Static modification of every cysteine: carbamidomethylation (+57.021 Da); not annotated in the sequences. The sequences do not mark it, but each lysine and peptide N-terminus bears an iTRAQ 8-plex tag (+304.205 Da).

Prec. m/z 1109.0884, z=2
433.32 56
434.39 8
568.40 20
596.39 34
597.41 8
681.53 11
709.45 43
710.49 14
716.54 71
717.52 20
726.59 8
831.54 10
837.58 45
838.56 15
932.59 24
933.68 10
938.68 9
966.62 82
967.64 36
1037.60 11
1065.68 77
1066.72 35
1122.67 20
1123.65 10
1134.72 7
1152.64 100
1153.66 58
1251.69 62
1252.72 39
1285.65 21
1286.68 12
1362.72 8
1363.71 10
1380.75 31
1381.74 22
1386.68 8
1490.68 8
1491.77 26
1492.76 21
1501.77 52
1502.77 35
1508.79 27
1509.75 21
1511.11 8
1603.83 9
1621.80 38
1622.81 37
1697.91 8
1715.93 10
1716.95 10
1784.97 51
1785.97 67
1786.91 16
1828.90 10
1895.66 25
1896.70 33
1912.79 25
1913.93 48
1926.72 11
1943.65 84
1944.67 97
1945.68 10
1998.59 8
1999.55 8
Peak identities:
716.54 y6
831.54 y7
932.59 y8
1152.64 y10
1251.69 y11
1380.75 y12
1508.79 y13
1621.80 y14
1784.97 y15
433.32 b1
596.39 b2
709.45 b3
837.58 b4
966.62 b5
1065.68 b6
1122.67 b7
1285.65 b8
1386.68 b9
1501.77 b10
1715.93 b12
1828.90 b13
1134.72 y10-H2O
1362.72 y12-H2O
1363.71 y12-NH3
1490.68 y13-H2O
1491.77 y13-NH3
1603.83 y14-H2O
1697.91 b12-H2O
568.40 a2
681.53 a3
938.68 a5
1037.60 a6
434.39 b1 iso1
710.49 b3 iso1
717.52 y6 iso1
838.56 b4 iso1
933.68 y8 iso1
967.64 b5 iso1
1066.72 b6 iso1
1123.65 b7 iso1
1153.66 y10 iso1
1252.72 y11 iso1
1286.68 b8 iso1
1381.74 y12 iso1
1492.76 y13-NH3 iso1
1502.77 b10 iso1
1509.75 y13 iso1
1622.81 y14 iso1
1716.95 b12 iso1
1785.97 y15 iso1
Matches: {"QYLQEVGYTDTILDVR": 0.99}
Modified residues: only the fixed ones | Chemical formula: C92[13C]7H157N24[15N]O32 | Cleavages seen: 12 of 15 | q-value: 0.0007 | Protein: Striatin-3 (Strn3, P58405) | Precursor neutral mass: 2216.162 Da | Stretches of unproven order: T11-I12, D14-R16

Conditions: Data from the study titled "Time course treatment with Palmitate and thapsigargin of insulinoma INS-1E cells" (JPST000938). Taxonomy: Rattus rattus. Conditions of this sample: material: INS-1E insulinoma cells; strain: INS-1E. Proteins were subjected to digestion with trypsin. Fragmentation by CID; spectra measured on LTQ Orbitrap Velos. Fragment masses are of low resolution, good to about 0.5 m/z.